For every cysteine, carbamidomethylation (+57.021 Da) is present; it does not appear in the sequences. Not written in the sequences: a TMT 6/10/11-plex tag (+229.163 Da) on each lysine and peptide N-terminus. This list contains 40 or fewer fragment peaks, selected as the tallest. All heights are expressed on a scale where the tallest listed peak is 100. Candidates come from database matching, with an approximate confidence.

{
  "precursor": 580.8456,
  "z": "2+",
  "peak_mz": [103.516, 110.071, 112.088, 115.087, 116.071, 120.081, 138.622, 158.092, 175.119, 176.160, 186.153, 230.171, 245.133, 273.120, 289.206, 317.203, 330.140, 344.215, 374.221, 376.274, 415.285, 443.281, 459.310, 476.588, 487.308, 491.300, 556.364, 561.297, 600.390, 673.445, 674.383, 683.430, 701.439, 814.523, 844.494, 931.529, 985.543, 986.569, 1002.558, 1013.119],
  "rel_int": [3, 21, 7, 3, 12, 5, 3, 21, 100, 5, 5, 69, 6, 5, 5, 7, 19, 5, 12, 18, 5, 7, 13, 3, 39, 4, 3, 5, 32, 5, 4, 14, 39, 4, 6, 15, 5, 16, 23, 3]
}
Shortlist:
1. SGLLTIGDR (prob. 99%)
PTMs: only the fixed ones
Molecular formula: C47[13C]4H90N13[15N]O16
Monoisotopic mass: 1159.6764 Da
Mass error: +0.2 ppm
Backbone bonds with an ion: 7 of 8
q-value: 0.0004
From protein: ATP-citrate synthase (ACLY, P53396)
Protein's organism: Homo sapiens
Observed mass: 1159.677 Da
Specificity: one end was not made by the enzyme
Fragment annotation: y(1)+ (175.119), y(5)+ (561.297), y(6)+ (674.383), y(8)+ (844.494), b(1)+ (317.203), b(2)+ (374.221), b(3)+ (487.308), b(4)+ (600.390), b(5)+ (701.439), b(6)+ (814.523), b(8)+ (986.569), y(1)-NH3+ (158.092), y(2)-NH3+ (273.120), y(3)-NH3+ (330.140), b(5)-H2O+ (683.430), a(1)+ (289.206), a(3)+ (459.310), a(5)+ (673.445), imm. R-NH3 (112.088), cleaved tag (230.171)

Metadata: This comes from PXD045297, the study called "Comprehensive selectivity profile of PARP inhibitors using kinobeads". The analysed material came from Homo sapiens. Conditions of this sample: material: lysate mix of HEK293, K-562, HepG2 cells and placenta; method: kinobeads pull-down, TMT labelled. Digestion was done with trypsin.